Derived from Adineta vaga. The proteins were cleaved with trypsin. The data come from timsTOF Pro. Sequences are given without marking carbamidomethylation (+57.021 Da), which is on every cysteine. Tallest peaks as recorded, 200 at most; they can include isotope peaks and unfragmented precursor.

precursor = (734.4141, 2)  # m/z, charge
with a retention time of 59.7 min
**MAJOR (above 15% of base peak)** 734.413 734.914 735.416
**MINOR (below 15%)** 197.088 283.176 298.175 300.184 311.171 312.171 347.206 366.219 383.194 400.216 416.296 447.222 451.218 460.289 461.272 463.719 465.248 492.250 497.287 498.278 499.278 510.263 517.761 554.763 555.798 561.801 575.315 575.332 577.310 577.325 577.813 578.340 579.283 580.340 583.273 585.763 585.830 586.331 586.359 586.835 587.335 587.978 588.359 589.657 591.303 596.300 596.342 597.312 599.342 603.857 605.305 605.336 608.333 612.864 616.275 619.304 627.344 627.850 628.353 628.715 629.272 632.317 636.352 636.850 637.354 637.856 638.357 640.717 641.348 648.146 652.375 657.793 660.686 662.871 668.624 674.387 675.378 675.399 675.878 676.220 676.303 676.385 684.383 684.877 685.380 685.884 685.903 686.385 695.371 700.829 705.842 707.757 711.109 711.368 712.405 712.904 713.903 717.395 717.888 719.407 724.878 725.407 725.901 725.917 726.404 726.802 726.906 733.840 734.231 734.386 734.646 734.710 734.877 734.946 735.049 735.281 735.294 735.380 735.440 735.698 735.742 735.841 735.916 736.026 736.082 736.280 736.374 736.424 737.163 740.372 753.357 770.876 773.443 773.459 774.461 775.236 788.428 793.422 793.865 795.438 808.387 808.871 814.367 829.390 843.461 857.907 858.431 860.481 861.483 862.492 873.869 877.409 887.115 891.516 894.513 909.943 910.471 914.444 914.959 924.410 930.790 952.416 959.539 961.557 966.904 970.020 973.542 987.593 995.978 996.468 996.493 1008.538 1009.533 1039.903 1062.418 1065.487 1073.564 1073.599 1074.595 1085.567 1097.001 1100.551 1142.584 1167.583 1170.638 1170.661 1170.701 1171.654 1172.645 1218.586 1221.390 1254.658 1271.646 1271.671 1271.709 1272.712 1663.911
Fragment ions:
734.413	precursor^2+
860.481	y8
585.830	y11^2+
586.331	y11^2+ isotope
684.877	y13^2+
685.380	y13^2+ isotope
460.289	y4
586.835	y11^2+ 2nd isotope
725.407	precursor-18^2+
627.850	y12-17^2+
636.352	y12^2+
1008.538	b10
627.344	y12-18^2+
861.483	y8 isotope
636.850	y12^2+ isotope
1170.638	y11
674.387	y6
685.884	y13^2+ 2nd isotope
1073.599	y10
298.175	b3
575.315	y5
1074.595	y10 isotope
773.459	y7
637.354	y12^2+ 2nd isotope
311.171	int PNV
686.385	y13^2+ 3rd isotope
959.539	y9
347.206	y3
695.371	b7
774.461	y7 isotope
628.353	y12-17^2+ isotope
1271.709	y12
637.856	y12^2+ 3rd isotope
577.310	y11-17^2+
1009.533	b10 isotope
400.216	int NVSV
1272.712	y12 isotope
492.250	b5-17
577.813	y11-17^2+ isotope
312.171	int PNV isotope
843.461	y8-17
596.342	int PNVSVV
608.333	b6
1254.658	y12-17
587.335	y11^2+ 3rd isotope
862.492	y8 2nd isotope
591.303	b6-17
Possible sequences: {"VPTPNVSVVDLTAR": 0.99}
Modified residues: none
Theoretical neutral mass: 1466.8093 Da
Precursor mass error: +3.0 ppm
Matched intensity: 47%
Bond coverage: 11 of 13
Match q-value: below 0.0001
Measured neutral mass: 1466.814 Da
Residues whose order the peaks leave open: T12-R14